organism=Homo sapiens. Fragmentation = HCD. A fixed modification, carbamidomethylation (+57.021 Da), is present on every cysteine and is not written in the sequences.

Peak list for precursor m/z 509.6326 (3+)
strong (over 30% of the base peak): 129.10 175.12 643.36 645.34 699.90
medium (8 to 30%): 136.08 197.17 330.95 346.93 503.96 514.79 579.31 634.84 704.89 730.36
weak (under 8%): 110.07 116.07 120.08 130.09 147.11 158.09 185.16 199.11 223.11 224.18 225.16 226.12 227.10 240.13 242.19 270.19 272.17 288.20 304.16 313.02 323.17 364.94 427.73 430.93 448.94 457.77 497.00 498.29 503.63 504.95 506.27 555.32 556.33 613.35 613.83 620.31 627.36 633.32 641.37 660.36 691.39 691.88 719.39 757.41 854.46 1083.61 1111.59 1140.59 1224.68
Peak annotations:
y1-NH3 158.09
y1 175.12
b2-H2O 224.18
b2-NH3 225.16
b2 242.19
LR internal 270.19
y2 304.16
y5²⁺ 323.17
LRPM internal 498.29
prec-H2O³⁺ 503.63
prec-NH3³⁺ 503.96
y8²⁺ 514.79
y9²⁺ 579.31
y10-NH3²⁺ 634.84
y10²⁺ 643.36
y5 645.34
y11-NH3²⁺ 691.39
y11²⁺ 699.90
y9-NH3 1140.59
Rank 1: KLKENLRPMIER
Estimated probability: 99%
Modifications: none
Chemical formula: C66H119N21O18S
Calculated mass: 1525.8763 Da
Intensity explained: 57%
Bond coverage: 7 of 11
Species: Homo sapiens
Neutral mass: 1525.876 Da
Order not fixed by the main ion series: N5-R7, P8-I10